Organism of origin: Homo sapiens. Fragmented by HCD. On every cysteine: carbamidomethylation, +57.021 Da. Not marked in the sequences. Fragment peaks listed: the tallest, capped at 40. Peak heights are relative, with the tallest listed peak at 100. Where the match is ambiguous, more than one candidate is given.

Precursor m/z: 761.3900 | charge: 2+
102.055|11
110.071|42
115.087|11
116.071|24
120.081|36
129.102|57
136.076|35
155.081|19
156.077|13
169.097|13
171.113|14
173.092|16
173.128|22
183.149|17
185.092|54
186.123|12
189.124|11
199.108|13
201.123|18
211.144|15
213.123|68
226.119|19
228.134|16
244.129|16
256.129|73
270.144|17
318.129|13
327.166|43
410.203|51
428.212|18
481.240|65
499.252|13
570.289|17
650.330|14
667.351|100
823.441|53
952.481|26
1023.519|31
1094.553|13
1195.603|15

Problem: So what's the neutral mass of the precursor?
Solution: With 1.00728 as the proton mass, (m/z − 1.00728) × 2 = 1520.765 Da.

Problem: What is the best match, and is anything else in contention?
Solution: [Acetyl]-AAAATAAEGVPSRGPPG [confident, 99%]

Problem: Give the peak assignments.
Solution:
- imm(E), 102.055
- y2-H2O, 155.081
- y2, 173.092
- b2, 185.092
- internal-AAT-H2O, 226.119
- a3, 228.134
- internal-AAT, 244.129
- b3, 256.129
- y3, 270.144
- b4, 327.166
- b5-H2O, 410.203
- b5, 428.212
- b6-H2O, 481.240
- b6, 499.252
- b7, 570.289
- y7-NH3, 650.330
- y7, 667.351
- y9, 823.441
- b11, 952.481
- y11, 1023.519
- y12, 1094.553
- b13, 1195.603

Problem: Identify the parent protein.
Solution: SH3KBP1-binding protein 1 (SHKBP1, Q8TBC3), residues 2 to 18.